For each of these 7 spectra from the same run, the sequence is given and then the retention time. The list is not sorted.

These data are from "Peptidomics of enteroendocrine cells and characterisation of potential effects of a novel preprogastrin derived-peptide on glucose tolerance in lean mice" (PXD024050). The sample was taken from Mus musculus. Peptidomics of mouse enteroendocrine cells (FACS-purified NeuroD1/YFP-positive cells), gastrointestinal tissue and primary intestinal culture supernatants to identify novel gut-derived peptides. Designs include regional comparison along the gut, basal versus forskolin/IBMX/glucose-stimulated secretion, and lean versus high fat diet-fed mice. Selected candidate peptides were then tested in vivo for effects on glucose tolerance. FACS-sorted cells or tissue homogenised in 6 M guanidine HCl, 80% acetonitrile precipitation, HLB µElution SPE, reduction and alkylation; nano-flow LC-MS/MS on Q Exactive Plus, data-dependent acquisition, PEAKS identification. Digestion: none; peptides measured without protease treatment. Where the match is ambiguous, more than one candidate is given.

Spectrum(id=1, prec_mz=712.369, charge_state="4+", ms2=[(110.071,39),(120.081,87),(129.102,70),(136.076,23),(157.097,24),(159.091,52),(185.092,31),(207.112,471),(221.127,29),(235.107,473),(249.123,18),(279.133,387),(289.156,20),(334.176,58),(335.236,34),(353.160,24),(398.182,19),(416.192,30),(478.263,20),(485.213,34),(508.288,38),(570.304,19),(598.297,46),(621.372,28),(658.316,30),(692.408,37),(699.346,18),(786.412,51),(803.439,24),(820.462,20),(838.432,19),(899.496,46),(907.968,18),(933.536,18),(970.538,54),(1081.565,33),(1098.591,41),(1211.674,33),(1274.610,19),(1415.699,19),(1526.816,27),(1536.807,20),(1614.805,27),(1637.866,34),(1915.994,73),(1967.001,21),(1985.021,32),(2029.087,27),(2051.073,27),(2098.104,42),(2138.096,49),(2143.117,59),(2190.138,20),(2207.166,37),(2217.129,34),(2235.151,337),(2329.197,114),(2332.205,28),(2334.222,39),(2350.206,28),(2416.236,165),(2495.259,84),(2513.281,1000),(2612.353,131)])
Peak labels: 2513.28 = y21 | 235.11 = b2 | 207.11 = a2 | 279.13 = y2 | 2416.24 = y20 | 2612.35 = y22 | 2329.20 = y19 | 120.08 = immonium F | 2495.26 = y21-H2O | 1915.99 = y16 | 2143.12 = y18 | 334.18 = b3 | 970.54 = y8 | 159.09 = immonium W | 786.41 = y6 | 899.50 = y7 | 598.30 = int. PSWNL | 1098.59 = y9 | 110.07 = immonium H | 508.29 = int. KEIH | 485.21 = int. PSWN | 1081.57 = y9-NH3 | 1211.67 = y10 | 185.09 = int. PS | 416.19 = y3 | 658.32 = y5 | 1526.82 = y13 | 2029.09 = y17 | 157.10 = int. PS-CO | 136.08 = immonium Y | 398.18 = y3-H2O | 838.43 = y21(3+) | 699.35 = int. PSWNLT | 907.97 = y15(2+)
Top hit: SFVPSWNLTC(+57.02)KDSLLQALKEIHPY
Chance of being right: 0.99
Retention time: 84.1 min

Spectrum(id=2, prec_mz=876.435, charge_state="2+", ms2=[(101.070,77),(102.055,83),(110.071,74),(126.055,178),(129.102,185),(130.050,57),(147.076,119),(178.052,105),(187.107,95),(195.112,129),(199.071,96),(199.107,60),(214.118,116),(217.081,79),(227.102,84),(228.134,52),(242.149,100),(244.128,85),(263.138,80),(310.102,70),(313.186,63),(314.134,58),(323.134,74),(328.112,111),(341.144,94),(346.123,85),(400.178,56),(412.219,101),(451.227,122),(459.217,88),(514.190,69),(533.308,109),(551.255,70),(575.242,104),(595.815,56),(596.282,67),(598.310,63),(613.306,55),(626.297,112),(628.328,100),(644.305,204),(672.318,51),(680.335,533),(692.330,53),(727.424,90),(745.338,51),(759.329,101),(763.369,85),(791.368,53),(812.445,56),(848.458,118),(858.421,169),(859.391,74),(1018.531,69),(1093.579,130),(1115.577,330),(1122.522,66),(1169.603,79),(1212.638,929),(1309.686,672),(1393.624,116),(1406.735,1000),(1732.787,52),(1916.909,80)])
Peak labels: 1406.74 = y13 | 1212.64 = y11 | 1309.69 = y12 | 680.34 = y6 | 1115.58 = y10 | 195.11 = int. PP | 328.11 = b3-H2O | 533.31 = int. PPPLQ | 242.15 = int. LQ | 199.07 = b2-H2O | 346.12 = b3 | 227.10 = int. EP | 102.06 = a1 | 217.08 = b2 | 101.07 = immonium Q | 110.07 = immonium H | 1018.53 = y9 | 598.31 = y11-NH3(2+) | 199.11 = int. PT | 314.13 = int. SEP | 130.05 = b1 | 791.37 = y7-NH3
Top hit: (+42.01)-SSEPPPPPLQPPTHQT
Chance of being right: 0.99
Retention time: 48.2 min

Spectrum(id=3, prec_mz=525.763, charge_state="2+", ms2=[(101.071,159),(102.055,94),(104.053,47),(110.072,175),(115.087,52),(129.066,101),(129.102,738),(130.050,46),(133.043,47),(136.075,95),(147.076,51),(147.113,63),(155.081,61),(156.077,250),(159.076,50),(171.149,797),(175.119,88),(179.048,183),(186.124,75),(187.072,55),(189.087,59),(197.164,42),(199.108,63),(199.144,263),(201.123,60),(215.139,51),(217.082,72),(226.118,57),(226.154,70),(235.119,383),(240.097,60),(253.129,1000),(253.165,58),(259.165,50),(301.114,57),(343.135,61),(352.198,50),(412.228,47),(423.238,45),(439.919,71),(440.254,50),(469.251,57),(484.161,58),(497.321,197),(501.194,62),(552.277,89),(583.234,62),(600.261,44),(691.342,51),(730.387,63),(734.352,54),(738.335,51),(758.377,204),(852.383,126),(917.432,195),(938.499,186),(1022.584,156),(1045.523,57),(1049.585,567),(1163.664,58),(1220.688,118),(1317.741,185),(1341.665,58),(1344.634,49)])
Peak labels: 253.13 = y2 | 171.15 = a2 | 235.12 = y2-H2O | 199.14 = b2 | 156.08 = y1 | 110.07 = immonium H | 852.38 = y8 | 102.06 = immonium E | 552.28 = y5 | 301.11 = int. NGE | 738.34 = y7 | 352.20 = y3 | 423.24 = y4
Top hit: VVNGEEAVPH
Chance of being right: 0.99
Retention time: 34.3 min

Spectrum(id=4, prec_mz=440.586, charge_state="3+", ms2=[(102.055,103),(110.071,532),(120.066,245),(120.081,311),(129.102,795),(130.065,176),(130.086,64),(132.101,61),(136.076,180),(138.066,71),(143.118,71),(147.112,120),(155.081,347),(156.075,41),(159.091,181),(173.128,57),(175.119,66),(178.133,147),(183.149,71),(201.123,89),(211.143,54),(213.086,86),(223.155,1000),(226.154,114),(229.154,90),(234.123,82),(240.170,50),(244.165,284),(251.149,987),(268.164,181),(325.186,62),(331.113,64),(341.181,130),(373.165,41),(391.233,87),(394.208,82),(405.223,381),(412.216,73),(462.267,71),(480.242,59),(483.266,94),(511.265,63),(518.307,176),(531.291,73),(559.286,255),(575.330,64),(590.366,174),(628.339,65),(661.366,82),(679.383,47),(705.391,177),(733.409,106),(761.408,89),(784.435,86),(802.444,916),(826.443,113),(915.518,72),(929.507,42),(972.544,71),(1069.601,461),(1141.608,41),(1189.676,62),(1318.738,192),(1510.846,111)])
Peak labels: 223.16 = a2 | 251.15 = b2 | 802.44 = y7 | 129.10 = y1-H2O | 110.07 = immonium H | 1069.60 = y10 | 405.22 = b4 | 155.08 = int. PG | 120.08 = immonium F | 244.17 = y2 | 559.29 = int. PDKAF | 268.16 = int. IPG | 705.39 = y6 | 518.31 = b5 | 590.37 = y5 | 341.18 = int. PDK | 147.11 = y1 | 226.15 = y2-H2O | 391.23 = y3 | 784.44 = y7-H2O | 213.09 = int. PD | 412.22 = int. PDKA | 915.52 = y8 | 972.54 = y9 | 183.15 = int. IP-CO | 462.27 = y4 | 130.09 = y1-NH3 | 480.24 = int. PGLPD | 211.14 = int. IP
Top hit: HIPGLPDKAFPK
Chance of being right: 0.99
Retention time: 66.9 min

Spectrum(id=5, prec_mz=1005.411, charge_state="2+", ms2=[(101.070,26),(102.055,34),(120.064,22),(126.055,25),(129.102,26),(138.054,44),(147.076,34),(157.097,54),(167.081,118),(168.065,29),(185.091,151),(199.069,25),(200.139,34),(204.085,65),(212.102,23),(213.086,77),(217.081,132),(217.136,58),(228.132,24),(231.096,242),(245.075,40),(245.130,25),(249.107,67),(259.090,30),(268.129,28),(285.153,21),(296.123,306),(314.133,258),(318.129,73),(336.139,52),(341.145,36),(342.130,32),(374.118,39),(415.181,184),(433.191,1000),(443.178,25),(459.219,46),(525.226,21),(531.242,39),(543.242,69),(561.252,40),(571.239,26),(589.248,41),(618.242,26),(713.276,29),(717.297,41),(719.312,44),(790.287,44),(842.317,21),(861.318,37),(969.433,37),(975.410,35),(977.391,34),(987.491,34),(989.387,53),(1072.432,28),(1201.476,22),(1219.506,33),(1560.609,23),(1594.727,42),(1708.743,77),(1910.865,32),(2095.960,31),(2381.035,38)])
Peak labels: 433.19 = y4 | 296.12 = int. PSE-H2O | 314.13 = int. PSE | 231.10 = y2-H2O | 415.18 = y4-H2O | 185.09 = int. PS | 217.08 = int. SE | 167.08 = int. PS-H2O | 318.13 = y3-H2O | 543.24 = y5-H2O | 249.11 = y2 | 217.14 = a2 | 157.10 = int. PS-CO | 989.39 = b9 | 336.14 = y3 | 790.29 = b7 | 561.25 = y5 | 245.08 = int. DE | 374.12 = int. DEE | 861.32 = b8 | 102.06 = y1-H2O | 259.09 = int. EE | 1072.43 = b10-H2O | 618.24 = b5 | 101.07 = immonium Q | 245.13 = b2 | 199.07 = int. SE-H2O | 1560.61 = b14-NH3 | 120.06 = y1 | 1201.48 = b11-H2O
Top hit: MLDEEGDAQTEETQPSET
Chance of being right: 0.99
Retention time: 38.7 min

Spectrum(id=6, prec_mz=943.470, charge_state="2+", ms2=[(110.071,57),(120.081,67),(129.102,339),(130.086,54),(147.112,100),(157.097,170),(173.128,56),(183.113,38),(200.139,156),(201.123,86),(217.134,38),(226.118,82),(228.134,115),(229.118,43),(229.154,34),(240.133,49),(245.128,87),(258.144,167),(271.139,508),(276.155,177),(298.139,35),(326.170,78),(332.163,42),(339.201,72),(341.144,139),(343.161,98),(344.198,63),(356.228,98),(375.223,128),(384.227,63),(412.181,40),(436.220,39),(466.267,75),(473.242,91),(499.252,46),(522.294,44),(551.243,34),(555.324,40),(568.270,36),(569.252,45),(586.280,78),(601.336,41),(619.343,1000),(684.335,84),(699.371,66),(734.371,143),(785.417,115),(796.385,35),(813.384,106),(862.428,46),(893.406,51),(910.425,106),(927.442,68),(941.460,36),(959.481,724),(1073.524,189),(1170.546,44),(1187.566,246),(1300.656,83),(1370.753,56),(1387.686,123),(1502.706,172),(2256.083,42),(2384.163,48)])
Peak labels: 619.34 = y5 | 959.48 = y8 | 271.14 = b3 | 129.10 = a2 | 1187.57 = y10 | 1073.52 = y9 | 276.16 = y2 | 1502.71 = y13 | 157.10 = b2 | 258.14 = y2-H2O | 200.14 = int. NI-CO | 734.37 = y6 | 341.14 = int. PQD | 375.22 = y3 | 1387.69 = y12 | 228.13 = int. NI | 910.43 = b9-NH3 | 147.11 = y1 | 356.23 = a4 | 343.16 = int. NID | 473.24 = int. PFVE | 245.13 = int. PF | 201.12 = int. SL | 684.34 = int. PQDPFV | 1300.66 = y11 | 226.12 = int. PQ | 586.28 = b6 | 927.44 = b9 | 120.08 = immonium F | 699.37 = b7 | 384.23 = b4 | 344.20 = int. PFV | 173.13 = int. SL-CO | 130.09 = y1-NH3 | 862.43 = y7 | 499.25 = b5 | 569.25 = b6-NH3 | 1170.55 = y10-NH3 | 522.29 = y4 | 229.12 = int. ID | 601.34 = y5-H2O | 217.13 = int. PF-CO | 183.11 = int. SL-H2O | 568.27 = b6-H2O | 796.39 = b8-NH3
Top hit: GVNIDSLNNPQDPFVEK
Chance of being right: 0.99
Retention time: 66.1 min

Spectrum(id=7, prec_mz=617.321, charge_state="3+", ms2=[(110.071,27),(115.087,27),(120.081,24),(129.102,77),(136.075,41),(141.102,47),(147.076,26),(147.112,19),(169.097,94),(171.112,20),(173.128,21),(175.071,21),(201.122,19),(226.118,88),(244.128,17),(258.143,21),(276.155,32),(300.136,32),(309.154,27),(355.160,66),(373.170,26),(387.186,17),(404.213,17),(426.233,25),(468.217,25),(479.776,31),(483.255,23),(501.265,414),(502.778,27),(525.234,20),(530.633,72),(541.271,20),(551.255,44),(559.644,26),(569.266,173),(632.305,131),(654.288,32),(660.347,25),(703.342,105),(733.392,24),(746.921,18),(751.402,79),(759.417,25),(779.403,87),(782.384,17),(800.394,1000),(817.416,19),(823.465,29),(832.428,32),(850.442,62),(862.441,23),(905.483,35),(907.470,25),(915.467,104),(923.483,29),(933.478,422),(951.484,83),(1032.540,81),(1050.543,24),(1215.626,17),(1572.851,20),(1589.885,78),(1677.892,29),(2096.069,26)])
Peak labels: 800.39 = y7 | 933.48 = b10-H2O | 501.27 = y4 | 569.27 = b6 | 632.31 = y5 | 703.34 = y6 | 169.10 = int. PA | 226.12 = int. PQ | 779.40 = b8 | 951.48 = b10 | 1032.54 = b11-H2O | 751.40 = a8 | 129.10 = y1-H2O | 355.16 = int. PQE | 850.44 = b9 | 141.10 = int. PA-CO | 551.26 = b6-H2O | 300.14 = int. PAM | 276.16 = y2 | 654.29 = int. PAMPQE | 832.43 = b9-H2O | 110.07 = immonium H | 147.08 = a2 | 468.22 = b5 | 483.26 = y4-H2O | 173.13 = int. TV-CO | 258.14 = y2-H2O | 175.07 = b2 | 541.27 = a6 | 147.11 = y1 | 201.12 = int. TV | 244.13 = int. SVG | 404.21 = y3 | 387.19 = y3-NH3 | 782.38 = y7-H2O
Top hit: SSVGHTPIATVPAMPQEK
Chance of being right: 0.99
Retention time: 61.1 min